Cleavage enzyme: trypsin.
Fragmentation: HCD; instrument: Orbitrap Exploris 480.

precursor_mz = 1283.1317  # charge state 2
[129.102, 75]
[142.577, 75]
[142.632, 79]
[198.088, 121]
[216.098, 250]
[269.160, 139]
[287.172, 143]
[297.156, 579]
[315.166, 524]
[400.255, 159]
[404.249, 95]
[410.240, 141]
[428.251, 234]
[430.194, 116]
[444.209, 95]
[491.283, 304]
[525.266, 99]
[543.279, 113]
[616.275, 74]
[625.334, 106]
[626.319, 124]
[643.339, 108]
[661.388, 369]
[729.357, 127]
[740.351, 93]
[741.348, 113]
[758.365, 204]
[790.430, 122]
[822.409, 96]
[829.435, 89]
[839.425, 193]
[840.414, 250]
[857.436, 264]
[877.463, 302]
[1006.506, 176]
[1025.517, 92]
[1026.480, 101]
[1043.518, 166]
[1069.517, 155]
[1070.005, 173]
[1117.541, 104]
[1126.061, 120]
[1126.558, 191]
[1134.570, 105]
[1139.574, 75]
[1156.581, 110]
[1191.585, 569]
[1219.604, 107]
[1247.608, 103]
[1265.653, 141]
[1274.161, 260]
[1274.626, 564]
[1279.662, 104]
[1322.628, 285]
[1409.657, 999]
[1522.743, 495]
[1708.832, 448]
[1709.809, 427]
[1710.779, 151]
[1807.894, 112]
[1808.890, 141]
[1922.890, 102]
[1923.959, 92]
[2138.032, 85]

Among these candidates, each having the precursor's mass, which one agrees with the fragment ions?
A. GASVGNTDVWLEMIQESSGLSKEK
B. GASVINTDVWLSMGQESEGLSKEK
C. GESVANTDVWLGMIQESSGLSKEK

B, namely GASVINTDVWLSMGQESEGLSKEK.

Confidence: firm
Matched peaks: 129.102 y1-H2O, 198.088 b3-H2O, 216.098 b3, 287.172 a4, 297.156 b4-H2O, 315.166 b4, 400.255 a5, 404.249 y3, 410.240 b5-H2O, 428.251 b5, 430.194 internal-NTDV, 444.209 internal-INTD, 491.283 y4, 525.266 b6-NH3, 625.334 b7-H2O, 626.319 b7-NH3, 643.339 b7, 661.388 y6, 740.351 b8-H2O, 741.348 b8-NH3, 758.365 b8, 790.430 y7, 839.425 b9-H2O, 840.414 b9-NH3, 857.436 b9, 877.463 y8, 1006.506 y9, 1026.480 b10-NH3, 1043.518 b10, 1069.517 y19(2+), 1117.541 y10-NH3, 1134.570 y10, 1139.574 b11-NH3, 1191.585 y11, 1274.626 p-NH3(2+), 1322.628 y12, 1409.657 y13, 1522.743 y14, 1708.832 y15, 1807.894 y16, 1808.890 y16 iso1